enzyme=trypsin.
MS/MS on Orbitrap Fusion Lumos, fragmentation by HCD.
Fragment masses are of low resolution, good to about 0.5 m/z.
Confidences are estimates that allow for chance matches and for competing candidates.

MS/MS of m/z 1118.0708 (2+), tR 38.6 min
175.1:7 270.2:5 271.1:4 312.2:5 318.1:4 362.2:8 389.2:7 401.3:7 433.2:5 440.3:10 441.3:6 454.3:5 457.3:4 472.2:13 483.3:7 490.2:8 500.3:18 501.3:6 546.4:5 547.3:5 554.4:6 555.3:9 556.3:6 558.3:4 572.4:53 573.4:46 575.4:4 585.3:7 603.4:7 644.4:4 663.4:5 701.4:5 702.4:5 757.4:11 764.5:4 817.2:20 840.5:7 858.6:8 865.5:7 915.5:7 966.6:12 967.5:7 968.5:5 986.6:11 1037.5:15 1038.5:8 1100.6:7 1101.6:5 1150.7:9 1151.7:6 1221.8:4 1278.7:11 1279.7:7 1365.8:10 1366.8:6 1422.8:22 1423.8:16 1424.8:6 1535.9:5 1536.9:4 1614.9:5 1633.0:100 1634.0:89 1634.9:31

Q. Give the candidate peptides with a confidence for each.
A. AMADTLPLGSGALATTTYPLDR, confident, 99%

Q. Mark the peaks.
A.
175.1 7 ?
270.2 5 ?
271.1 4 ?
312.2 5 ?
318.1 4 ?
362.2 8 ?
389.2 7 b4
401.3 7 ?
433.2 5 ?
440.3 10 ?
441.3 6 ?
454.3 5 ?
457.3 4 ?
472.2 13 b5-H2O
483.3 7 y4-NH3
490.2 8 b5
500.3 18 y4
501.3 6 y4 isotope
546.4 5 ?
547.3 5 ?
554.4 6 ?
555.3 9 ?
556.3 6 ?
558.3 4 ?
572.4 53 ?
573.4 46 ?
575.4 4 a6
585.3 7 b6-H2O
603.4 7 b6
644.4 4 ?
663.4 5 y5
701.4 5 ?
702.4 5 ?
757.4 11 ?
764.5 4 y6
817.2 20 y16^2
840.5 7 ?
858.6 8 ?
865.5 7 y7
915.5 7 ?
966.6 12 y8
967.5 7 y8 isotope
968.5 5 ?
986.6 11 a11
1037.5 15 y9
1038.5 8 y9 isotope
1100.6 7 ?
1101.6 5 ?
1150.7 9 y10
1151.7 6 y10 isotope
1221.8 4 y11
1278.7 11 y12
1279.7 7 y12 isotope
1365.8 10 y13
1366.8 6 y13 isotope
1422.8 22 y14
1423.8 16 y14 isotope
1424.8 6 ?
1535.9 5 y15
1536.9 4 y15 isotope
1614.9 5 y16-H2O
1633.0 100 y16
1634.0 89 y16 isotope
1634.9 31 ?